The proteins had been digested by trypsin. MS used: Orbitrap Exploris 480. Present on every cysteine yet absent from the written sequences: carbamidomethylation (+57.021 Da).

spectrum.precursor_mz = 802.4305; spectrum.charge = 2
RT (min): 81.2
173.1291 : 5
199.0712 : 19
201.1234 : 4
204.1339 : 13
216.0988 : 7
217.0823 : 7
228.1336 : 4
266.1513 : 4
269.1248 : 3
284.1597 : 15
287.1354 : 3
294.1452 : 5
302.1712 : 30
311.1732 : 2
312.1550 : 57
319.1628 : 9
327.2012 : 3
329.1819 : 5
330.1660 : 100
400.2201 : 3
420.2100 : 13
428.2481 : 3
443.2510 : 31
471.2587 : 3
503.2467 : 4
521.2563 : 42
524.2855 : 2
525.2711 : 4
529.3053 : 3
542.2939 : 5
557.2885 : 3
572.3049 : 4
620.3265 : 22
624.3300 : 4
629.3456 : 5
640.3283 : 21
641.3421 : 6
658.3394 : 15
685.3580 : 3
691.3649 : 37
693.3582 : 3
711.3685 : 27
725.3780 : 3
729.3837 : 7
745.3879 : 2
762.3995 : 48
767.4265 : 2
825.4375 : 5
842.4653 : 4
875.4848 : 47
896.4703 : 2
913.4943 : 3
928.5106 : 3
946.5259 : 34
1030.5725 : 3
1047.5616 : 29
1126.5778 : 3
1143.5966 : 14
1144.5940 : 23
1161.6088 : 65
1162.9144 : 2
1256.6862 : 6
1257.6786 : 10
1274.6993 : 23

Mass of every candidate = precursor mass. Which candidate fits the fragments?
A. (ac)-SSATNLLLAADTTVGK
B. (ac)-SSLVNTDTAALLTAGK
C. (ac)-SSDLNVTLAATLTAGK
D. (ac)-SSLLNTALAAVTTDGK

(ac)-SSLLNTALAAVTTDGK, listed as D. Count of matched b and y ions: 9 for A, 4 for B, 2 for C and 21 for D.

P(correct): 99%
Marked peaks: int(SL-CO) = 173.1291; b2-H2O = 199.0712; int(SL) = 201.1234; y2 = 204.1339; int(NT) = 216.0988; b2 = 217.0823; int(LN) = 228.1336; int(NTA-H2O) = 269.1248; int(NTA) = 287.1354; a3 = 302.1712; int(LNT-H2O) = 311.1732; b3-H2O = 312.1550; y3 = 319.1628; int(ALAA) = 327.2012; int(LNT) = 329.1819; b3 = 330.1660; int(LNTA) = 400.2201; y4 = 420.2100; int(SLLN) = 428.2481; b4 = 443.2510; y5-H2O = 503.2467; y5 = 521.2563; y11²⁺ = 524.2855; b5 = 557.2885; y12-H2O²⁺ = 572.3049; y6 = 620.3265; y13-NH3²⁺ = 629.3456; b6-H2O = 640.3283; b6 = 658.3394; y7 = 691.3649; b7-H2O = 711.3685; b7 = 729.3837; y8 = 762.3995; b8-NH3 = 825.4375; b8 = 842.4653; y9 = 875.4848; b9-NH3 = 896.4703; b9 = 913.4943; y10-H2O = 928.5106; y10 = 946.5259; y11 = 1047.5616; y12-H2O = 1143.5966; y12-NH3 = 1144.5940; y12 = 1161.6088; y13-H2O = 1256.6862; y13-NH3 = 1257.6786; y13 = 1274.6993